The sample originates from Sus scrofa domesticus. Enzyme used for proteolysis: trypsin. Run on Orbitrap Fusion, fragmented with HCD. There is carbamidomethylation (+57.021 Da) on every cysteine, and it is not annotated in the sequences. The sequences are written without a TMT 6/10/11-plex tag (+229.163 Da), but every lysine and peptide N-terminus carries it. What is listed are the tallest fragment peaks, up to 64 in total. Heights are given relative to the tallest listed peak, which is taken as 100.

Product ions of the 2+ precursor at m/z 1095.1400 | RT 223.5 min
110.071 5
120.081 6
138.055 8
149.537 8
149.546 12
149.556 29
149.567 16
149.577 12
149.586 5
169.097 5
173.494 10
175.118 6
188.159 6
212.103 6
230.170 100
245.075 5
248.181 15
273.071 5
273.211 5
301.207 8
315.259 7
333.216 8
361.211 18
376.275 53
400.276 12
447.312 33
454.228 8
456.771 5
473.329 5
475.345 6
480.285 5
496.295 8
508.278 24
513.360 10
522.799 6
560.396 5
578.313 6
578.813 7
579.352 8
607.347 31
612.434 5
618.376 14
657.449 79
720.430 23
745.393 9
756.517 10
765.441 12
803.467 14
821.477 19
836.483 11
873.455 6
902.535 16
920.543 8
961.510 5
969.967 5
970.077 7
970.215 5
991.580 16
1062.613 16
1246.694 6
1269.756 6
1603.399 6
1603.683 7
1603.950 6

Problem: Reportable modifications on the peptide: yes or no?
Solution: Nope.

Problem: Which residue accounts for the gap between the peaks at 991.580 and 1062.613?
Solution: The step is 71.033; alanine (A) has residue mass 71.037 and matches it.

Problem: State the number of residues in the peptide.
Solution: Number of residues: 16.

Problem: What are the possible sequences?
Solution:
- MFVLTVAAENQVPLAK - 99%

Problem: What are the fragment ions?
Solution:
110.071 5 none
120.081 6 immonium F
138.055 8 none
149.537 8 none
149.546 12 none
149.556 29 none
149.567 16 none
149.577 12 none
149.586 5 none
169.097 5 none
173.494 10 none
175.118 6 none
188.159 6 none
212.103 6 none
230.170 100 tag ion
245.075 5 none
248.181 15 none
273.071 5 none
273.211 5 none
301.207 8 none
315.259 7 none
333.216 8 a1
361.211 18 b1
376.275 53 y1
400.276 12 none
447.312 33 y2
454.228 8 none
456.771 5 none
473.329 5 none
475.345 6 none
480.285 5 a2
496.295 8 none
508.278 24 b2
513.360 10 none
522.799 6 none
560.396 5 y3
578.313 6 none
578.813 7 none
579.352 8 a3
607.347 31 b3
612.434 5 none
618.376 14 none
657.449 79 y4
720.430 23 b4
745.393 9 none
756.517 10 y5
765.441 12 none
803.467 14 b5-H2O
821.477 19 b5
836.483 11 none
873.455 6 none
902.535 16 b6-H2O
920.543 8 b6
961.510 5 none
969.967 5 none
970.077 7 none
970.215 5 none
991.580 16 b7
1062.613 16 b8
1246.694 6 none
1269.756 6 none
1603.399 6 none
1603.683 7 none
1603.950 6 none

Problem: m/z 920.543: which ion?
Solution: The signal at m/z 920.543 corresponds to b6, namely the first 6 residues (MFVLTV), charge 1+.

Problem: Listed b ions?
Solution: b1, b2, b3, b4, b5, b6, b7 and b8.

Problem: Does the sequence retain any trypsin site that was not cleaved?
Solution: Zero missed sites.

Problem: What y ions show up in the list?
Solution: y1, y2, y3, y4 and y5.